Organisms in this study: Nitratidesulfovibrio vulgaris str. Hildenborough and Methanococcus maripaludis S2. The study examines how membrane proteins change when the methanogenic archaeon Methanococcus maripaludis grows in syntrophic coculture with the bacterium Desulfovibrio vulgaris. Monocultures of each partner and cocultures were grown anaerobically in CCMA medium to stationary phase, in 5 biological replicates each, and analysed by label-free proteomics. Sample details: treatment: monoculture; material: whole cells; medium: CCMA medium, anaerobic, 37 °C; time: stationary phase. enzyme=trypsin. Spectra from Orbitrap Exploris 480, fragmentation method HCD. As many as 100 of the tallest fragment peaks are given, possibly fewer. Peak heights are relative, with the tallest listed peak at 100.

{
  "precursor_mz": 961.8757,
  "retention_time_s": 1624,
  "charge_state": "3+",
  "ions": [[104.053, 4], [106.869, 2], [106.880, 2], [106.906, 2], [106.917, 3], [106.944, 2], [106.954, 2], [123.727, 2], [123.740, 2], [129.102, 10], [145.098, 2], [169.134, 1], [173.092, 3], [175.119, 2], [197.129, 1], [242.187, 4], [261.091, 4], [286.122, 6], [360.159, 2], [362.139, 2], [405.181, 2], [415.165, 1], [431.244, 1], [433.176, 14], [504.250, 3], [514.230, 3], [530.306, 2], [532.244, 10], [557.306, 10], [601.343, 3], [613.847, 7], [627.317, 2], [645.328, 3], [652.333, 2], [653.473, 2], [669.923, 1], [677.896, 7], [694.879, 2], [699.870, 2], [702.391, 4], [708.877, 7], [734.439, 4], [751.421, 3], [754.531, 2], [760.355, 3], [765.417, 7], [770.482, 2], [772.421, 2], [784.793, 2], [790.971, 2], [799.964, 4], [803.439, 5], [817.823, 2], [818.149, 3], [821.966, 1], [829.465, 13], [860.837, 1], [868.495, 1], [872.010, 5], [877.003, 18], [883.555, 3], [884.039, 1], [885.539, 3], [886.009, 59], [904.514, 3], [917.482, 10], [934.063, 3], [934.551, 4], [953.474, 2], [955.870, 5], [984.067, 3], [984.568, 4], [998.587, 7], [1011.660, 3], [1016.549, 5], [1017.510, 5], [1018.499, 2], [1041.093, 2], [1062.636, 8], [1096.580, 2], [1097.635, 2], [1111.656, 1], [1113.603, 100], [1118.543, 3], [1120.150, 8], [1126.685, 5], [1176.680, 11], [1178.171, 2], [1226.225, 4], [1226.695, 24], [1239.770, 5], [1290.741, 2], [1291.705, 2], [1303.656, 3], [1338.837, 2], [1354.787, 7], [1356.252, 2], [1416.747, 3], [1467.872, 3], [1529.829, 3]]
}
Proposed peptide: ATMEVLDKETGKIIKLPVNTTAVNAAR - 99%
Elemental formula: C125H219N35O40S; Theoretical neutral mass: 2882.5899 Da; Matched intensity: 81%; Backbone bonds with an ion: 21 of 26; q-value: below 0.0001; From protein: S-adenosylmethionine synthase (mat, P0CW63); Protein positions: 92-118; Measured neutral mass: 2882.605 Da
Annotation:
ion	m/z
immonium M	104.05
a2	145.10
internal PV-CO	169.13
b2	173.09
y1	175.12
internal PV	197.13
internal KI	242.19
internal ME	261.09
b3-H2O	286.12
internal MEV	360.16
internal TME	362.14
a4	405.18
b4-H2O	415.17
b4	433.18
a5	504.25
b5-H2O	514.23
y5	530.31
b5	532.24
y11^2	557.31
y6	601.34
y12^2	613.85
b6-H2O	627.32
b6	645.33
b12^2	652.33
y13^2	677.90
b13-H2O^2	699.87
y7	702.39
b13^2	708.88
y14^2	734.44
b7	760.36
b14^2	765.42
y15^2	790.97
y8	803.44
b15^2	829.47
b16-H2O^2	877.00
b16^2	886.01
y25^3	904.51
y9	917.48
y18^2	934.06
parent-H2O^3	955.87
b18^2	984.07
b18^2 iso1	984.57
y19^2	998.59
y10	1016.55
b19^2	1041.09
y20^2	1062.64
y11-NH3	1096.58
y11	1113.60
b10	1118.54
y21^2	1120.15
y22^2	1176.68
y23^2	1226.23
y12	1226.70
y24^2	1290.74
b12	1303.66
y13	1354.79
y25^2	1356.25
b13	1416.75
y14	1467.87
b14	1529.83